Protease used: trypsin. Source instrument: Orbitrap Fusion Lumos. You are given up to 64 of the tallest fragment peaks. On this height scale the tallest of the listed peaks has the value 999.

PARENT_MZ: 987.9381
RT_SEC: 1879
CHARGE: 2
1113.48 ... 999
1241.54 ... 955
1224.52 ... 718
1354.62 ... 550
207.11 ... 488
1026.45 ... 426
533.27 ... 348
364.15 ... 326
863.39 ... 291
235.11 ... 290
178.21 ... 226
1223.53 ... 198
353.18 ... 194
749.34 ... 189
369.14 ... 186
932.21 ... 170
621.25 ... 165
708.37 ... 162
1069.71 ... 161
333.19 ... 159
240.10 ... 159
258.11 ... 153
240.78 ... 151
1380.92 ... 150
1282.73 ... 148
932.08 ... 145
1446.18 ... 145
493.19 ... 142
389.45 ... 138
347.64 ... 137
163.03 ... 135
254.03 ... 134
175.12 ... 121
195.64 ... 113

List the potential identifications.
SFEEQIQSYNTDEATGR
P(correct): 0.99

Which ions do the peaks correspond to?
- y1, 175.12
- a2, 207.11
- b2, 235.11
- int(EQ-H2O), 240.10
- int(EQ), 258.11
- y3, 333.19
- b3, 364.15
- b4, 493.19
- y5, 533.27
- b5, 621.25
- y7, 749.34
- y8, 863.39
- y9, 1026.45
- y10, 1113.48
- y11-H2O, 1223.53
- y11-NH3, 1224.52
- y11, 1241.54
- y12, 1354.62

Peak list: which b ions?
b2, b3, b4 and b5.

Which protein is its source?
Uncharacterized protein (Fjoh_2059, A5FI83), residues 2275 to 2291.

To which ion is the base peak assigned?
Identity of m/z 1113.48: y10 - the last 10 residues (SYNTDEATGR), charge 1+.

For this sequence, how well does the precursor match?
The calculated m/z is 987.9374, so the error is +0.7 ppm.